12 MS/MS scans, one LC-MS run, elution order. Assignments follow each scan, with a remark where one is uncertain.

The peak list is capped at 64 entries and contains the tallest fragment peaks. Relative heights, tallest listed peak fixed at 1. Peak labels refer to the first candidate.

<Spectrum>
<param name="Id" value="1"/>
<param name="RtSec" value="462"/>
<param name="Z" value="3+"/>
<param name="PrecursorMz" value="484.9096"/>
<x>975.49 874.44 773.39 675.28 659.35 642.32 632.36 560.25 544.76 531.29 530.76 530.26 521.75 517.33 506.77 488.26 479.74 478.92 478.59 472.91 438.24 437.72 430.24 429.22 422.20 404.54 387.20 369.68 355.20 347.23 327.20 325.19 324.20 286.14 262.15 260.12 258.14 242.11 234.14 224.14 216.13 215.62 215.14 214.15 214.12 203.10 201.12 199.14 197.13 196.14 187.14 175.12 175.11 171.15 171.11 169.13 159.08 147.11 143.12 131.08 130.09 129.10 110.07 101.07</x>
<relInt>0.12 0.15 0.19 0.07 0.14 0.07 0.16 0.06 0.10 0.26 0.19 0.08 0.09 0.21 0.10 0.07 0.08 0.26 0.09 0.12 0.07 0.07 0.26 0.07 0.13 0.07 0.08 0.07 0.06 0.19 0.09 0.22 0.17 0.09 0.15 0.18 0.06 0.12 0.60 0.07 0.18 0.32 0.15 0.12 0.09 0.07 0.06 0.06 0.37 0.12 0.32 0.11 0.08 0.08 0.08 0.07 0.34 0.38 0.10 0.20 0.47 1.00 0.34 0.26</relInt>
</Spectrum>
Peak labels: no ion series assigned
Sequences that fit: no confident match

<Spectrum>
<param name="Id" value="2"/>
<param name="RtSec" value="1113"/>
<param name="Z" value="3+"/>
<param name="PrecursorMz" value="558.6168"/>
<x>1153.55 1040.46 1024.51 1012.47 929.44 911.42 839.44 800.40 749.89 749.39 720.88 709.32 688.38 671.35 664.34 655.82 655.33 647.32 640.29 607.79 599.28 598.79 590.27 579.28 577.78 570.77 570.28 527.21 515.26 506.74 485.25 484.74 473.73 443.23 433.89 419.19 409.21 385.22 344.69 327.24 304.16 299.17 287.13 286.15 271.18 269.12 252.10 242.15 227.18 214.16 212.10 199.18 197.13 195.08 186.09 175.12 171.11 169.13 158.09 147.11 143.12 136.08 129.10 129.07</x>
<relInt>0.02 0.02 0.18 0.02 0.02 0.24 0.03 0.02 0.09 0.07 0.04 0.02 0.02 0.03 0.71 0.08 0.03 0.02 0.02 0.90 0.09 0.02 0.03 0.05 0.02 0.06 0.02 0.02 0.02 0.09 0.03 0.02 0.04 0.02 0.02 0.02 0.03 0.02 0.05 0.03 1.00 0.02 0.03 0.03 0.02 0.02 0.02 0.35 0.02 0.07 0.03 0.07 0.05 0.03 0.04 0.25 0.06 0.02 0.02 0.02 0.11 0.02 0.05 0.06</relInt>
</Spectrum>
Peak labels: b1 (129.07) | a2 (158.09) | y1 (175.12) | b2 (186.09) | a3 (271.18) | y2-18 (286.15) | y2-17 (287.13) | b3 (299.17) | y2 (304.16) | y5^2+ (344.69) | internal LRD (385.22) | y6^2+ (409.21) | y3 (419.19) | y7^2+ (473.73) | y5-17 (671.35) | y5 (688.38) | y6-17 (800.40) | y7-17 (929.44)
Sequences that fit:
1. [Carbamidomethyl]-AGILGQMEELRDER (prob. 0.80)

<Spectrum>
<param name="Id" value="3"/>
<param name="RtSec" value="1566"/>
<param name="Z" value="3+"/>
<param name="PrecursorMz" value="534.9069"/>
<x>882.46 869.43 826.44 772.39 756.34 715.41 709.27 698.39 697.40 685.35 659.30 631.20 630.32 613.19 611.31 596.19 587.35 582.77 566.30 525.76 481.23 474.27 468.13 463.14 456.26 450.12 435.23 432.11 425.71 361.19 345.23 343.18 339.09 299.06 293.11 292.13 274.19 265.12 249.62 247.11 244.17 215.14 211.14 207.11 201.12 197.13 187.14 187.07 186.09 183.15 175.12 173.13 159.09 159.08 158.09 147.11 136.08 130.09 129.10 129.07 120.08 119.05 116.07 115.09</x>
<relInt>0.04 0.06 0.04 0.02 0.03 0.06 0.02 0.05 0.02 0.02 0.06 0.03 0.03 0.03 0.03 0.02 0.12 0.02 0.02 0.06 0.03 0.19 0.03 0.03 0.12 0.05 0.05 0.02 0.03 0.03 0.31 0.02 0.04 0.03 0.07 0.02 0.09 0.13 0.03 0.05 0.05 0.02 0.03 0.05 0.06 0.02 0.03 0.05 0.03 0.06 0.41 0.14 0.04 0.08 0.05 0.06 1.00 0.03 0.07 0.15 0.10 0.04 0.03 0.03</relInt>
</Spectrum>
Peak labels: no ion series assigned
Sequences that fit: not identified

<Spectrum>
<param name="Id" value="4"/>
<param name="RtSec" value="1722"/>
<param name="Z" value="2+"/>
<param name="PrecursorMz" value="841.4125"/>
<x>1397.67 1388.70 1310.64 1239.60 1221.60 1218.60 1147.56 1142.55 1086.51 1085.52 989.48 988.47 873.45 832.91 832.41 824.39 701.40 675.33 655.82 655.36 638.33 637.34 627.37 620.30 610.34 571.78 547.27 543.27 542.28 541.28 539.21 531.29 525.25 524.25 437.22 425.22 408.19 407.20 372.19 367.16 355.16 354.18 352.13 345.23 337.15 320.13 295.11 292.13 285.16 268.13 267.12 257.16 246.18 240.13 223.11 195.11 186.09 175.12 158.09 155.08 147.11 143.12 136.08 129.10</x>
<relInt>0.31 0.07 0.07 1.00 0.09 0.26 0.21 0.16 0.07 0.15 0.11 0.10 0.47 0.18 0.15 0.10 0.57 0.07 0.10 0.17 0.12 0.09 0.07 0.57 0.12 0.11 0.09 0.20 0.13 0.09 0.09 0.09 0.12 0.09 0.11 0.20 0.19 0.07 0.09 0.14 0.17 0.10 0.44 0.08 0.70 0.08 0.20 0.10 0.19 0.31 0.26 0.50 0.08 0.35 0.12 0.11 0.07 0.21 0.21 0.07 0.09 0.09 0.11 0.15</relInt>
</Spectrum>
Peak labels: internal PG (155.08) | a1 (158.09) | y1 (175.12) | b1 (186.09) | a2 (257.16) | b2-17 (268.13) | b2 (285.16) | y3 (345.23) | b3-18 (354.18) | b3-17 (355.16) | internal PGPD (367.16) | b3 (372.19) | b4-18 (425.22) | y9^2+ (437.22) | y5 (531.29) | internal PGPDGD (539.21) | y11^2+ (543.27) | y12^2+ (571.78) | y13^2+ (620.30) | y14^2+ (655.82) | y7 (701.40) | precursor-18^2+ (832.41) | precursor-18^2+ M+1 (832.91) | y9 (873.45) | y10 (988.47) | y10 M+1 (989.48) | y11 (1085.52) | y12 (1142.55) | y13-18 (1221.60) | y13 (1239.60) | y14 (1310.64) | y15 (1397.67)
Sequences that fit:
1. [Carbamidomethyl]-QVSAPGPDGDGLGEAVR (prob. 0.70)

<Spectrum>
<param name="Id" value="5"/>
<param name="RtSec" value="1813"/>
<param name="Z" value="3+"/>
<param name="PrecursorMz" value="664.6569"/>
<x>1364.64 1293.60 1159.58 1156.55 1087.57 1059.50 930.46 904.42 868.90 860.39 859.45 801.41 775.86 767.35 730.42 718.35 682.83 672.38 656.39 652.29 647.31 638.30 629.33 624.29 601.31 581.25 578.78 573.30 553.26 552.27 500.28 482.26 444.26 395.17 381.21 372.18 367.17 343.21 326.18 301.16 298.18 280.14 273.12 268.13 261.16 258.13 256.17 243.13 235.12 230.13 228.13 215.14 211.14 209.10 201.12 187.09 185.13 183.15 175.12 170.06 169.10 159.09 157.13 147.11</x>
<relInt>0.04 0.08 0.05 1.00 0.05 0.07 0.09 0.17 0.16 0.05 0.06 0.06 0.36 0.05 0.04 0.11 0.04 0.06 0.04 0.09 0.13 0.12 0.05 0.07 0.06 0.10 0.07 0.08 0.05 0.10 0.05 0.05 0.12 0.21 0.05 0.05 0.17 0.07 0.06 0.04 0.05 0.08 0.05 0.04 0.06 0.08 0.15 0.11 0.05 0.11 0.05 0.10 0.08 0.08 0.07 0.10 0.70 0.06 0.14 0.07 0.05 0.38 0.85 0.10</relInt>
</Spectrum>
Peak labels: a2 (157.13) | imm(W) (159.09) | internal PA (169.10) | y1 (175.12) | b2 (185.13) | internal AH (209.10) | internal AW-28 (230.13) | internal HP (235.12) | b3 (256.17) | internal AW (258.13) | internal AAH (280.14) | y3-17 (326.18) | y3 (343.21) | internal N[Deamidated]AAH (395.17) | y4 (444.26) | y5 (573.30) | y10^2+ (578.78) | y11-18^2+ (638.30) | y11^2+ (647.31) | b12-17^2+ (652.29) | y6 (672.38) | y12^2+ (682.83) | y13^2+ (718.35) | y14-17^2+ (767.35) | y14^2+ (775.86) | y7 (801.41) | y15-17^2+ (860.39) | y15^2+ (868.90) | y16^2+ (904.42) | y8 (930.46) | y9 (1059.50) | y10 (1156.55) | y11 (1293.60) | y12 (1364.64)
Sequences that fit:
1. ALAWN[Deamidated]AAHPEEEVETPAR (prob. 0.99)

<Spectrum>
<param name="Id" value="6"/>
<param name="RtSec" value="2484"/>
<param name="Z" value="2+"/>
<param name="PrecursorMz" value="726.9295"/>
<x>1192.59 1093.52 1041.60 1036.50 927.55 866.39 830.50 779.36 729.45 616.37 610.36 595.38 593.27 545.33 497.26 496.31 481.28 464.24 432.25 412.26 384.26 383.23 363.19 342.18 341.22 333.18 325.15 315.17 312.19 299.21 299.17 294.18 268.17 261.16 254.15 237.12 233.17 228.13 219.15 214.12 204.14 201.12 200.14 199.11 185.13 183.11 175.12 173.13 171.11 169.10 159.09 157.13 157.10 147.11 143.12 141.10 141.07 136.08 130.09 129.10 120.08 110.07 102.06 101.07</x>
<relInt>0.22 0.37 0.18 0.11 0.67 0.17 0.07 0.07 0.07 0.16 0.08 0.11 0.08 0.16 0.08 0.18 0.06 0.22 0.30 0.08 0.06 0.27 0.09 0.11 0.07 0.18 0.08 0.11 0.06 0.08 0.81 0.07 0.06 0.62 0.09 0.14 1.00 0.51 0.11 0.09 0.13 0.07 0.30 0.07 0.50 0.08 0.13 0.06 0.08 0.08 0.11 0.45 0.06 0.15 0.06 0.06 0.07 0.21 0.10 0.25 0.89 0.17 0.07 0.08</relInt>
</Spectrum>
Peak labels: y1-18 (129.10) | y1-17 (130.09) | y1 (147.11) | a2 (157.13) | b2 (185.13) | internal PTL-18 (294.18) | b3 (299.17) | internal PTL (312.19) | y2-18 (315.17) | y2 (333.18) | internal LNL (341.22) | internal NLN (342.18) | internal PTLA (383.23) | a4 (384.26) | b4 (412.26) | y3 (432.25) | internal PTLAI (496.31) | y4 (545.33) | internal PTLAIV (595.38) | y5 (616.37) | y6 (729.45) | y7 (830.50) | y8 (927.55) | y9 (1041.60)
Sequences that fit:
1. ALNLNPTLAIVE[Carbamidomethyl]K (prob. 0.75)

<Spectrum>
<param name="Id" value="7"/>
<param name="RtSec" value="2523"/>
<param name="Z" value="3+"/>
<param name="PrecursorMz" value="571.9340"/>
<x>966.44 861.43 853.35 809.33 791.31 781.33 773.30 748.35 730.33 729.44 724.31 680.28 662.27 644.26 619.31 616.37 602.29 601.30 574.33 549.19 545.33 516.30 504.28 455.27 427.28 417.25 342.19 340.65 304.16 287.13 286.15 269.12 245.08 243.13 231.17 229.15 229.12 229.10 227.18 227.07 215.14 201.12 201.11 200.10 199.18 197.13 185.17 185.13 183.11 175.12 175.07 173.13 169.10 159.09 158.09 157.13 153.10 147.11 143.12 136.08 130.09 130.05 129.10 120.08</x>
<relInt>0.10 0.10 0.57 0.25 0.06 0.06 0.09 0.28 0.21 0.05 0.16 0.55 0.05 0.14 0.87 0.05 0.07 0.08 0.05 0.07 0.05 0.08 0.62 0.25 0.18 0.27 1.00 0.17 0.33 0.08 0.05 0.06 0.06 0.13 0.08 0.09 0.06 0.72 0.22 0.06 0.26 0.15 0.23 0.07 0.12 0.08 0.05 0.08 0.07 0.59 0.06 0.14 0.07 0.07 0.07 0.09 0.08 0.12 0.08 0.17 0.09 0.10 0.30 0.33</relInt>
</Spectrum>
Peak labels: y1-17 (158.09) | internal SL-28 (173.13) | y1 (175.12) | internal SL-18 (183.11) | internal SL (201.12) | a2 (215.14) | internal ED-18 (227.07) | b2 (243.13) | internal ED (245.08) | y2-18 (286.15) | y2-17 (287.13) | y2 (304.16) | y3 (417.25) | y4 (504.28) | y5-18 (601.30) | y5 (619.31) | b6 (724.31) | y6-18 (730.33) | y6 (748.35) | b7 (853.35) | y7 (861.43) | b8 (966.44)
Sequences that fit:
1. LEQTLDELEDSLER and an aluminium ion in place of three protons (+23.958 Da), position not fixed by the fragments (prob. 0.90)

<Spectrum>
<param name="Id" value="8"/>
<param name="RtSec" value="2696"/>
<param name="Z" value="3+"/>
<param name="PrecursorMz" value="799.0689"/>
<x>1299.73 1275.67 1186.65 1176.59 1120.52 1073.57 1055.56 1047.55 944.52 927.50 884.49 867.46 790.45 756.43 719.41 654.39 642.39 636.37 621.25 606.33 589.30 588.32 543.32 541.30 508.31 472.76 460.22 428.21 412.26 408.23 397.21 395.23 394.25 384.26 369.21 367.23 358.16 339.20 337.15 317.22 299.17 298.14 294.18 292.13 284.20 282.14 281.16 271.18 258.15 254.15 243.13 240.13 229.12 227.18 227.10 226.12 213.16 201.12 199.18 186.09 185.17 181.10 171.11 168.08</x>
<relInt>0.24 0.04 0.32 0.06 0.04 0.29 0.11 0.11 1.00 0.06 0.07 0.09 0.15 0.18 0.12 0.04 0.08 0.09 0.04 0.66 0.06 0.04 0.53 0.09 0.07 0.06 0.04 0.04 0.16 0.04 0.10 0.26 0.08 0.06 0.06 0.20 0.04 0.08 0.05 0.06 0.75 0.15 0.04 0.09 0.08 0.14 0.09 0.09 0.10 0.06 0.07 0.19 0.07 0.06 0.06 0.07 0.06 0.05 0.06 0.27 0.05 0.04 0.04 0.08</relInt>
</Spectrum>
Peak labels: b3-18 (240.13) | b3 (258.15) | y3 (317.22) | y5 (543.32) | y6 (642.39) | y7 (756.43) | y8-17 (867.46) | y8 (884.49) | y9 (1047.55) | b10 (1120.52) | y10 (1176.59) | y11 (1275.67)
Sequences that fit:
1. ASVLN[Deamidated]NYDLEVEYQNVPEAVK (prob. 0.35)
2. ASVLNN[Deamidated]YDLEVEYQNVPEAVK (prob. 0.35)
3. ASVLNNYDLEVEYQNVPEAVK selected as M+1 (prob. 0.15)

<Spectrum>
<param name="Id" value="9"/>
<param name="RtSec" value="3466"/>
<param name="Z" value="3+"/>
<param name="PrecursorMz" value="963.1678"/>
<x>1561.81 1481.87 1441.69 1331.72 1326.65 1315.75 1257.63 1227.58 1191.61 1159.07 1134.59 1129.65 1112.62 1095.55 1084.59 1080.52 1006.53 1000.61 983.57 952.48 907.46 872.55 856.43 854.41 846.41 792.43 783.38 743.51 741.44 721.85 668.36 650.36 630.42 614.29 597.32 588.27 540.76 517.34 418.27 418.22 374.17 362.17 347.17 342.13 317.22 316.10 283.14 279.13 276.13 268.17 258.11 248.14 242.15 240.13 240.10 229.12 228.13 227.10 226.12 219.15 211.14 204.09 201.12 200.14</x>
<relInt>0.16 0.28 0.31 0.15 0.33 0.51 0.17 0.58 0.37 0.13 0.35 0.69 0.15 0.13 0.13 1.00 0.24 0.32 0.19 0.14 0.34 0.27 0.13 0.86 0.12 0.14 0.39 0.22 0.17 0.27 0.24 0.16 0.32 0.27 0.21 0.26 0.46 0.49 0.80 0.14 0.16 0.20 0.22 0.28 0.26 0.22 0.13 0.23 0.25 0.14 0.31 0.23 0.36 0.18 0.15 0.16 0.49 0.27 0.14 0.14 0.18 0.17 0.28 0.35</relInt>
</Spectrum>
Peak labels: y4-17^2+ (201.12) | internal PE (227.10) | internal VE (229.12) | internal EQ-18 (240.10) | a2 (248.14) | internal EQ (258.11) | b2 (276.13) | y3 (317.22) | b3 (347.17) | internal FVD (362.17) | internal PEF (374.17) | y4 (418.27) | y5 (517.34) | b10^2+ (540.76) | internal PEFVD (588.27) | b5 (597.32) | b11^2+ (614.29) | y6 (630.42) | b6 (668.36) | y7 (743.51) | b7 (783.38) | b8 (854.41) | y8 (872.55) | y9-17 (983.57) | y9 (1000.61) | b10 (1080.52) | y10-17 (1112.62) | y10 (1129.65) | b11 (1227.58) | y12 (1315.75) | b12 (1326.65) | b13 (1441.69) | y14 (1561.81)
Sequences that fit:
1. [Carbamidomethyl]-FAAIHADAPEFVDMSVEQEILVTGIK (prob. 0.45)

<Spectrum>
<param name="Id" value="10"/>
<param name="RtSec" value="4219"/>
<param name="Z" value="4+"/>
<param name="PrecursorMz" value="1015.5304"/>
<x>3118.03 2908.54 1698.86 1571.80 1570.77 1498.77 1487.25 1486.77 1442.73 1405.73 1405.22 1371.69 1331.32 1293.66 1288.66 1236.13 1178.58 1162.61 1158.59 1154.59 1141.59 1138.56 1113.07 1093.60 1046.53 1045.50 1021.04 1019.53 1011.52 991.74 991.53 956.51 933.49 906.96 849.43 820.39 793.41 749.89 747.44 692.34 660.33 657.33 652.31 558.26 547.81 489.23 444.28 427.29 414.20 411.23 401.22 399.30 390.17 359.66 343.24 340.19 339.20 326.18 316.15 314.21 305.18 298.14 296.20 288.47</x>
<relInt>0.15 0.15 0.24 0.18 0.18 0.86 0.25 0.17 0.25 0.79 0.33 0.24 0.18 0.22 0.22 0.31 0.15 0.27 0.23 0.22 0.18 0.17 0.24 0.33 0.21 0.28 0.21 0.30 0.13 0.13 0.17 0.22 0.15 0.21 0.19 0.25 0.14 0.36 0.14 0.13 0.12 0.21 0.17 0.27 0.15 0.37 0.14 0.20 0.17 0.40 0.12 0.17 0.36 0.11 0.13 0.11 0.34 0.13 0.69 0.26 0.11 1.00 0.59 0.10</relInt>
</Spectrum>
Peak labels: internal VTL-18 (296.20) | b3-18 (298.14) | y3 (305.18) | internal VTL (314.21) | b3 (316.15) | internal PQL (339.20) | internal PYE (390.17) | b4-18 (411.23) | internal PYEV (489.23) | internal PAPYE (558.26) | internal PAPYEV (657.33) | y26^3+ (991.53) | y18-18^2+ (1011.52) | y10 (1093.60) | y20^2+ (1113.07) | y21^2+ (1162.61) | y22^2+ (1236.13) | y12 (1371.69) | y25^2+ (1405.22) | y25^2+ M+1 (1405.73) | y13 (1442.73) | y26^2+ (1486.77) | y14 (1570.77) | y15 (1698.86)
Sequences that fit:
1. DVTLPAPYEVYPQLFVNAEVIQQAYDAYLRGEVGTK selected as M+2 (prob. 0.80)
2. DVTLPAPYEVYPQ[Deamidated]LFVNAEVIQQAYDAYLRGEVGTK selected as M+1 (prob. 0.05)
Either deamidation, or the instrument picked a heavier isotope.

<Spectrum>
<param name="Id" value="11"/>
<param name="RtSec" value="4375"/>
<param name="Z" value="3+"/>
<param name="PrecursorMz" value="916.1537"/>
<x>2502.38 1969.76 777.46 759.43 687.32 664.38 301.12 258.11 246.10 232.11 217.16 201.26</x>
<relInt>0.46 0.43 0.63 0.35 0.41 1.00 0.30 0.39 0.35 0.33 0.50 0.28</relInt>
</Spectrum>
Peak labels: no ion series assigned
Sequences that fit: no peptide assigned

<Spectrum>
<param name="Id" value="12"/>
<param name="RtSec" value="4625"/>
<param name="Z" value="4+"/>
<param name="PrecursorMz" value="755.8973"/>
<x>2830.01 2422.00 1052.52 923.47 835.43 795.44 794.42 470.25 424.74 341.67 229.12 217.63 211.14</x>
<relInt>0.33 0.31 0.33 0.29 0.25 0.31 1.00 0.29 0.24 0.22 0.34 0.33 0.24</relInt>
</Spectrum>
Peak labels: b2 (229.12) | y4 (470.25) | y7 (794.42) | y8 (923.47) | y9 (1052.52)
Sequences that fit:
1. DLVM[Oxidation]LLFETALLSSGFTLEEPQVHASR selected as M+1 (prob. 0.60)

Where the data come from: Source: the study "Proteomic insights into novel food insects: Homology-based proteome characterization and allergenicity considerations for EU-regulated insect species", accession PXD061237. Six edible insect species were profiled by nanoflow LC-MS/MS to build homology-based protein databases and detect allergens. The design compares species rather than treatments. Conditions of this sample: material: dried whole insect powder. Enzyme used for proteolysis: trypsin. What were the spectra measured on? Q Exactive HF.